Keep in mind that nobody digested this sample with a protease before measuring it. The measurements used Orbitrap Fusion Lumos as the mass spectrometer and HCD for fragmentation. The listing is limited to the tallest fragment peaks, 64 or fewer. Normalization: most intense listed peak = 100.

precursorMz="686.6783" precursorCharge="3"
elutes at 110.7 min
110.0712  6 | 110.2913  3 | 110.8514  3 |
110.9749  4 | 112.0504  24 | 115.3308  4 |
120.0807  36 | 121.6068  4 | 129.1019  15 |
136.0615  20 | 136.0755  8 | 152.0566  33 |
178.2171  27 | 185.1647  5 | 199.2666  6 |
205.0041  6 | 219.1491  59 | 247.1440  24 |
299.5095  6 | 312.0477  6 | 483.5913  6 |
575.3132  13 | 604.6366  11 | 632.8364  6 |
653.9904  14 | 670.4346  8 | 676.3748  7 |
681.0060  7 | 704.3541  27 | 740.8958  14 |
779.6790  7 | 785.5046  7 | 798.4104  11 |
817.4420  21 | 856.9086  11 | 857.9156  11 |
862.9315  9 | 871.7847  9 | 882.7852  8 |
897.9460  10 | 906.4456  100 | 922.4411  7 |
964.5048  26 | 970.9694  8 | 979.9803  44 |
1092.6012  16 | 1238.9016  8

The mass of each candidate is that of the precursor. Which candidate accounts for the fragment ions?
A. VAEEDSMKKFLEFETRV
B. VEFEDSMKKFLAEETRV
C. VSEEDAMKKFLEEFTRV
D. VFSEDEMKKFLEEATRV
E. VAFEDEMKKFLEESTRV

D, which is VFSEDEMKKFLEEATRV.

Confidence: confident, 99%
Annotation:
120.0807  Imm-F
219.1491  a2
247.1440  b2
575.3132  y5
604.6366  y15 3+
676.3748  y11 2+
681.0060  prec-NH3 3+
704.3541  y6
740.8958  y12 2+
798.4104  y13 2+
817.4420  y7
862.9315  y14 2+
906.4456  y15 2+
964.5048  y8
970.9694  b16 2+
979.9803  y16 2+
1092.6012  y9